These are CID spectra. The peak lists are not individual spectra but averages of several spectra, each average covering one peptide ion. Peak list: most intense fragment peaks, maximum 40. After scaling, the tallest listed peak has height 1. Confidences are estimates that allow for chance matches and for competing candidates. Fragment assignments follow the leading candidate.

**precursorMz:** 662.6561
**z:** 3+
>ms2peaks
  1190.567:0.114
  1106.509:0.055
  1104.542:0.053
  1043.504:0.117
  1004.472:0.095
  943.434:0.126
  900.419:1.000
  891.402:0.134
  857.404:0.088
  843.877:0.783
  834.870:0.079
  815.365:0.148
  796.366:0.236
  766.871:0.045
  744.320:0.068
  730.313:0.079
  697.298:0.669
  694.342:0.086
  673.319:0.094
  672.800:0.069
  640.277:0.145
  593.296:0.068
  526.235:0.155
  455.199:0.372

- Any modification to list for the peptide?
  The answer is no.

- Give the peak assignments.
  455.199 = y4 | 526.235 = y5 +A | 640.277 = y6 +N | 697.298 = y7 +G | 796.366 = y8 +V | 943.434 = y9 +F | 672.800 = y12^2 +HTY | 730.313 = y13^2 +D | 815.365 = y15^2 +GL | 843.877 = y16^2 +G | 900.419 = y17^2 +L | 1043.504 = b10 | 1190.567 = b11 +F | 834.870 = y16-H2O^2

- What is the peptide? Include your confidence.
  {"SVLGGLDHTYFVGNAPMAH": "near certain"}

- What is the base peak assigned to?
  You are looking at y17^2 at m/z 900.419, which corresponds to the last 17 residues (LGGLDHTYFVGNAPMAH), charge 2+.